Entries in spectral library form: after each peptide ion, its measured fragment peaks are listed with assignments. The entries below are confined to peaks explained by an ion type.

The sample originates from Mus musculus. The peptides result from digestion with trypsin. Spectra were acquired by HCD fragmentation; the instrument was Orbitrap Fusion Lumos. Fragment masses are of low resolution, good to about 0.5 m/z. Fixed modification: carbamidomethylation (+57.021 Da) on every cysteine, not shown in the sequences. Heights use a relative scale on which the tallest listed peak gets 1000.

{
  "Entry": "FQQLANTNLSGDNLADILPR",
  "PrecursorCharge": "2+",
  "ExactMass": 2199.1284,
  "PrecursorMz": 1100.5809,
  "msms": [[175.14, 368, "y1"], [272.18, 343, "y2"], [276.12, 334, "b2"], [385.21, 498, "y3"], [404.21, 657, "b3"], [1083.49, 553, "y10"], [1091.79, 452, "prec-18^2"], [1170.58, 1000, "y11"], [1397.65, 390, "y13"], [1498.71, 355, "y14"], [1499.56, 406, "y14 M+1"], [1612.71, 645, "y15"], [1613.65, 311, "y15 M+1"]]
}
Reliability: 90%

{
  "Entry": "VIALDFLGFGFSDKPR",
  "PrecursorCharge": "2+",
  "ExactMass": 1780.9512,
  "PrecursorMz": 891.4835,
  "msms": [[185.16, 265, "a2"], [213.16, 231, "b2"], [272.09, 138, "y2"], [284.20, 358, "b3"], [400.23, 216, "y3"], [512.30, 131, "b5"], [602.22, 89, "y5"], [635.67, 89, "y11^2"], [659.31, 237, "b6"], [660.30, 59, "b6 M+1"], [693.72, 68, "y12^2"], [749.29, 61, "y6"], [749.78, 198, "y13^2"], [772.35, 71, "b7"], [785.34, 308, "y14^2"], [806.31, 382, "y7"], [807.37, 100, "y7 M+1"], [841.88, 97, "y15^2"], [882.35, 113, "prec-18^2"], [953.42, 237, "y8"], [954.43, 99, "y8 M+1"], [1010.42, 1000, "y9"], [1011.41, 478, "y9 M+1"], [1123.49, 398, "y10"], [1124.47, 169, "y10 M+1"], [1270.55, 352, "y11"], [1271.57, 163, "y11 M+1"], [1385.60, 450, "y12"], [1386.59, 271, "y12 M+1"], [1498.66, 134, "y13"], [1499.61, 91, "y13 M+1"], [1569.69, 232, "y14"], [1570.67, 172, "y14 M+1"]]
}
Reliability: 99%